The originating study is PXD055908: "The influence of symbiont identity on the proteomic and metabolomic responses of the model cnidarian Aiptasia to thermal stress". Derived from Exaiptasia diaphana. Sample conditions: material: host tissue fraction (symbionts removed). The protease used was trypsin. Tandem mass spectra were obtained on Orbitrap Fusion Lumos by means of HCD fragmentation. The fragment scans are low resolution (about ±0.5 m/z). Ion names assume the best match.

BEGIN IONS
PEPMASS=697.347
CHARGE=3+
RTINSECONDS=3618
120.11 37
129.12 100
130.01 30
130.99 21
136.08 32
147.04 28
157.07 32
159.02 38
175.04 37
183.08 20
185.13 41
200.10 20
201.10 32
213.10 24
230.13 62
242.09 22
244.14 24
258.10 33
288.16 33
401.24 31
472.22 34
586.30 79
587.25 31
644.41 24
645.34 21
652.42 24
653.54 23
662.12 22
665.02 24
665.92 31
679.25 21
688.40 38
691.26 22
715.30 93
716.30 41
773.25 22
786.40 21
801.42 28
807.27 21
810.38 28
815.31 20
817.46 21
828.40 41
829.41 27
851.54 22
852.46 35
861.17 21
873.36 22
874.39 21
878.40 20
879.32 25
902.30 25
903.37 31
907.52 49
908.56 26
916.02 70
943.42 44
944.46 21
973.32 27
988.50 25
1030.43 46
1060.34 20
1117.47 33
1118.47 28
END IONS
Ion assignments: 175.04 (y1) | 288.16 (y2) | 401.24 (y3) | 201.10 (y3 2+) | 472.22 (y4) | 586.30 (y5) | 715.30 (y6) | 828.40 (y7) | 943.42 (y8) | 1030.43 (y9) | 1117.47 (y10) | 242.09 (b2) | 902.30 (b7) | 973.32 (b8) | 1060.34 (b9) | 688.40 (b12 2+) | 157.07 (y1-H2O) | 851.54 (y15-H2O 2+) | 691.26 (parent-H2O 3+) | 829.41 (y7 isotope) | 944.46 (y8 isotope) | 1118.47 (y10 isotope)
First choice: LKESEEE(+57.02)ASSDLENALIR
How sure: very low
Lower-ranked matches: LKE(+57.02)SEEEASSDLENALIR, very low; LKESEE(+57.02)EASSDLENALIR, very low; LKESE(+57.02)EEASSDLENALIR, very low